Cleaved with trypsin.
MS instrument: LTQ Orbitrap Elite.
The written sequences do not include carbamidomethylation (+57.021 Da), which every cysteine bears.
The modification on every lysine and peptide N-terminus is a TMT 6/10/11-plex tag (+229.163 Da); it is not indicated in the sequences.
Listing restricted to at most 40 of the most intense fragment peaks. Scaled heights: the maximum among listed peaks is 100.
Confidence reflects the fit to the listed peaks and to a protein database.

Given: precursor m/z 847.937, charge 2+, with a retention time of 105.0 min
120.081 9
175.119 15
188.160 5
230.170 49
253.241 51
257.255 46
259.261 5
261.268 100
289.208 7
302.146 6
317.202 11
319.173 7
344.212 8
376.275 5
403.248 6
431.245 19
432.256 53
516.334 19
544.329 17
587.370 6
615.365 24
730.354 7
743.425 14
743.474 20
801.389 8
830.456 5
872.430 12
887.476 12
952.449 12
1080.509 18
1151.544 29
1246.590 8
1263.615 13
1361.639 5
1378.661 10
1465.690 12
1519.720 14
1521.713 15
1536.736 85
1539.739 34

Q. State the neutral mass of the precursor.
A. Computed: 1693.859 Da. Method: (m/z − 1.00728) × 2.

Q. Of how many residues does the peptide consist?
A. The peptide is 14 residues long.

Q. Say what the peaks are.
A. y1 +R = 175.119; y3 +GS = 319.173; y4 +L = 432.256; y9 = 952.449; y10 +Q = 1080.509; y11 +A = 1151.544; y13 +NL = 1378.661; b1 +S = 317.202; b2 +N = 431.245; b3 +L = 544.329; b4 +A = 615.365; b5 +Q = 743.425; b6 +S = 830.456; b7 +G = 887.476; b10 +FND = 1263.615; y3-NH3 = 302.146; y13-NH3 = 1361.639; b10-NH3 = 1246.590; a1 = 289.208; a2 = 403.248; a3 = 516.334; a4 = 587.370; immonium F = 120.081; intact tag = 230.170

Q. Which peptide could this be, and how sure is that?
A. SNLAQSGFNDLGSR (prob. 99%)

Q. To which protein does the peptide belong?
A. Uncharacterized protein (MGAL_10B020783, A0A8B6FSK2), residues 219 to 232; it is shared, with other genes numbering 1.

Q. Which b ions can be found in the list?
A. b1, b2, b3, b4, b5, b6, b7 and b10.

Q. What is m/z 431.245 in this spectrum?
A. m/z 431.245 is identified as b2, representing the first 2 residues (SN), charge 1+.